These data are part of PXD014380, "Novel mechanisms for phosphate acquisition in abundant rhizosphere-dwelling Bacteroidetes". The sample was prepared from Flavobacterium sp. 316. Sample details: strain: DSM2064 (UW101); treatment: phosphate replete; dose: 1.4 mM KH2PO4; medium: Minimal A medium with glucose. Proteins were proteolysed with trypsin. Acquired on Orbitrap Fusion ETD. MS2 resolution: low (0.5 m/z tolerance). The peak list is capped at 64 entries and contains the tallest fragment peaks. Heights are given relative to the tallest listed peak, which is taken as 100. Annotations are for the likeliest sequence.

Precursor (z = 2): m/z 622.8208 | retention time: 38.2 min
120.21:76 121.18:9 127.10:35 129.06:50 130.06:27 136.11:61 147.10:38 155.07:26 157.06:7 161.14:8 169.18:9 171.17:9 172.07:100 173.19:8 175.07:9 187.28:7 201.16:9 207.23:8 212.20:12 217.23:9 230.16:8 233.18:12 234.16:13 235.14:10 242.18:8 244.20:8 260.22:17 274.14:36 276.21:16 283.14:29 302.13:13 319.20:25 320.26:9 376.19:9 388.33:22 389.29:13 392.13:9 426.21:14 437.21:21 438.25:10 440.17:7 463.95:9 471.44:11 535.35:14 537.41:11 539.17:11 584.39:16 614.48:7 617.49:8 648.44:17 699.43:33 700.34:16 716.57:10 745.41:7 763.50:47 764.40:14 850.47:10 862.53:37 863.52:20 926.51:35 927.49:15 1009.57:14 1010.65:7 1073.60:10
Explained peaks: 147.10 -> y1; 260.22 -> y2; 388.33 -> y3; 535.35 -> y4; 648.44 -> y5; 763.50 -> y6; 926.51 -> y7; 463.95 -> y7^2; 1073.60 -> y8; 537.41 -> y8^2; 172.07 -> b2; 319.20 -> b3; 129.06 -> y1-H2O; 242.18 -> y2-H2O; 745.41 -> y6-H2O; 155.07 -> b2-NH3; 302.13 -> b3-NH3; 120.21 -> F immonium; 136.11 -> Y immonium; 764.40 -> y6 isotope; 927.49 -> y7 isotope
Call: GNFYDLM(ox)KLK
Confidence in the match: 0.99
Lower-ranked matches: none
Error: -0.0 ppm; Cleavages seen: 8 of 9; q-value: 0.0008; Precursor neutral mass: 1243.627 Da; Order not fixed by the main ion series: G1-N2